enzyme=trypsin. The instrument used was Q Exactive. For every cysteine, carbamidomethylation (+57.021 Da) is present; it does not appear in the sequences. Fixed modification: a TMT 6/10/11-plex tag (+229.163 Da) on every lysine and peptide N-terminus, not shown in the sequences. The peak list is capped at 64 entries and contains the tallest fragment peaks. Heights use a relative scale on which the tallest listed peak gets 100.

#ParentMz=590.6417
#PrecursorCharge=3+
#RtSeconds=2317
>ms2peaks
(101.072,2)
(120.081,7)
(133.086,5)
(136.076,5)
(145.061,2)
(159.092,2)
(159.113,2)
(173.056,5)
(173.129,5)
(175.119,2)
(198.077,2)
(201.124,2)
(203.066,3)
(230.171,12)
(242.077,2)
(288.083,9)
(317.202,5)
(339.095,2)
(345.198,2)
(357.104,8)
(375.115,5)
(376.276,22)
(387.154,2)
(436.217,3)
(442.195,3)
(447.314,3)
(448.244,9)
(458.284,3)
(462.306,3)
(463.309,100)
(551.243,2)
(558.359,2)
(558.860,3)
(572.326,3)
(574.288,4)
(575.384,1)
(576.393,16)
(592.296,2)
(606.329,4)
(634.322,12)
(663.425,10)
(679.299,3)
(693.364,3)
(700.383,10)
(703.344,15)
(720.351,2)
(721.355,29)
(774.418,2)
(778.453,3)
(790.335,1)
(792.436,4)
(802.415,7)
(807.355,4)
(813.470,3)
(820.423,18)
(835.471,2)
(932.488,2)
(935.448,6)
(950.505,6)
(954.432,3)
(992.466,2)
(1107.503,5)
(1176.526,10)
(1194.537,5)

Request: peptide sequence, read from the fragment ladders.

Since the precursor at m/z 590.6417 has charge 3+, its neutral mass is 1768.903 Da.

y fragments, read from the C-terminus, starting with one water and one proton (19.018):
y1 376.276: +357.258 = K(+229.16)
y2 463.309: +87.033 = S
y3 576.393: +113.084 = L/I
y4 663.425: +87.032 = S
y5 778.453: +115.028 = D
y6 835.471: +57.018 = G
y7 950.505: +115.034 = maybe D
Delta (MH+ - last y): 819.41 = unidentified residues

b ladder as read from the N-terminus, with a proton (1.007) as the base:
b1 317.202: +316.195 = S with the terminal +229.16
b2 448.244: +131.042 = M
b3 634.322: +186.078 = W
b4 721.355: +87.033 = S
b5 820.423: +99.068 = V
b6 935.448: +115.025 = maybe D
b7 992.466: +57.018 = G
b8 1107.503: +115.037 = D
b9 1194.537: +87.034 = S
Whole peptide (MH+, less water) minus the last b ion: 557.36 = unidentified residues

Result: SMWSV[115.025 Da]GDSLSK, incomplete where a mass is shown. Read L as L or I.

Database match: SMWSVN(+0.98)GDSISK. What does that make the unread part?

115.025: N(+0.98), 115.027 by calculation
The whole peptide comes to 1768.907 Da, against 1768.903 measured.

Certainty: 0.99
Fragment assignments:
mz,ion
145.061,int(N(+0.98)G-CO)
159.092,imm. W
173.056,int(N(+0.98)G)
173.129,int(SI-CO)
201.124,int(SI)
203.066,int(DS)
230.171,whole tag
288.083,int(N(+0.98)GD)
317.202,b(1)
375.115,int(N(+0.98)GDS)
376.276,y(1)
387.154,int(VN(+0.98)GD)
448.244,b(2)
463.309,y(2)
576.393,y(3)
606.329,a(3)
634.322,b(3)
663.425,y(4)
693.364,a(4)
703.344,b(4)-H2O
721.355,b(4)
778.453,y(5)
802.415,b(5)-H2O
820.423,b(5)
835.471,y(6)
932.488,y(7)-H2O
935.448,b(6)
950.505,y(7)
992.466,b(7)
1107.503,b(8)
1176.526,b(9)-H2O
1194.537,b(9)